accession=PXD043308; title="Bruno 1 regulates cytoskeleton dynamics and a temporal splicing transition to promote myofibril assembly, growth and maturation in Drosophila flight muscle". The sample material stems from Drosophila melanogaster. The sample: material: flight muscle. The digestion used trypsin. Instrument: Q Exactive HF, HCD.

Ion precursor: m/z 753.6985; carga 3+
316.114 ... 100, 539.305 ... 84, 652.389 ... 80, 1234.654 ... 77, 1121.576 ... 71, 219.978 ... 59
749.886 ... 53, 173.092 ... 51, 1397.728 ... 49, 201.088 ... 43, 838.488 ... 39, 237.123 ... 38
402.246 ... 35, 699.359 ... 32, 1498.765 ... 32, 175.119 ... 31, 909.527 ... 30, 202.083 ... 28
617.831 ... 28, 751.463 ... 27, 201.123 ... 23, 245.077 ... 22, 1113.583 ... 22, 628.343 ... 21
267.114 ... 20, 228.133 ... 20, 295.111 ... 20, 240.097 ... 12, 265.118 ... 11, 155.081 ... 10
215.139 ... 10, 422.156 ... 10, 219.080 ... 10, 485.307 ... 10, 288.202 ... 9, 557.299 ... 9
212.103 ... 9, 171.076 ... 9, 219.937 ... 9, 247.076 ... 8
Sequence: AEDMSNLTYLN[-17.0265]DASVLHNLR
P(correct): 75%
Next best: anything else (confidence 25%)
Measured neutral mass: 2258.074 Da
Peak labels:
* 175.119 = y1
* 288.202 = y2
* 402.246 = y3
* 539.305 = y4
* 652.389 = y5
* 751.463 = y6
* 838.488 = y7
* 909.527 = y8
* 1121.576 = y10
* 1234.654 = y11
* 617.831 = y11++
* 1397.728 = y12
* 699.359 = y12++
* 1498.765 = y13
* 749.886 = y13++
* 201.088 = b2
* 316.114 = b3
* 173.092 = a2
* 202.083 = int SN
* 215.139 = int LT
* 219.080 = int MS
* 228.133 = int NL
* 237.123 = int TY-CO
* 245.077 = int ED
* 247.076 = int DM
* 265.118 = int TY